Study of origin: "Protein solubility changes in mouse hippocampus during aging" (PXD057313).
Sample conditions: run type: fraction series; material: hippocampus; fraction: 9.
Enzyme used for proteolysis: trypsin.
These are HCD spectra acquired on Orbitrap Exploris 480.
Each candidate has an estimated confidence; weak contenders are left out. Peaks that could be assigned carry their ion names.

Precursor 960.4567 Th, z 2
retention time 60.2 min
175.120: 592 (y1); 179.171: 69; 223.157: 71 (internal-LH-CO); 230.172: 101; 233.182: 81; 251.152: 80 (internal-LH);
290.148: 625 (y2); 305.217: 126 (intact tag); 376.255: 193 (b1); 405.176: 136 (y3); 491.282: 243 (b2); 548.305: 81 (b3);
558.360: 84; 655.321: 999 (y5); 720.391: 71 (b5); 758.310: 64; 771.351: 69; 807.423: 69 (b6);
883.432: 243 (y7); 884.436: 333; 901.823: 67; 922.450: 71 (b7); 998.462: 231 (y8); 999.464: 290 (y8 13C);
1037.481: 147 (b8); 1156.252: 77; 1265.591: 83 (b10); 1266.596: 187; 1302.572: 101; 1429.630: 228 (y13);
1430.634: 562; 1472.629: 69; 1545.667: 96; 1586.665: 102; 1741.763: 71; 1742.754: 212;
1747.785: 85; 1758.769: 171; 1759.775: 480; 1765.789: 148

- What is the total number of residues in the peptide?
  Number of residues: 15.

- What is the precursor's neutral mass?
  Take the m/z, subtract 1.00728, multiply what remains by 2, and you get 1918.899 Da.

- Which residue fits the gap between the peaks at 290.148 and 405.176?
  The distance between the peaks is 115.028, which fits the residue mass of aspartate (D), 115.027.

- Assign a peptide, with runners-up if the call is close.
  [TMTpro]-ADGATSDDLDLHDDR
Est. probability: 99%

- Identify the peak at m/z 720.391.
  At m/z 720.391: b5, corresponding to the first 5 residues (ADGAT), charge 1+.

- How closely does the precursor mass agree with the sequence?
  Calculation gives m/z 960.4487, hence an error of +8.3 ppm.

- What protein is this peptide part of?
  Tight junction protein 1 (Tjp1, P39447), residues 805 to 819.

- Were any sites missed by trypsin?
  No.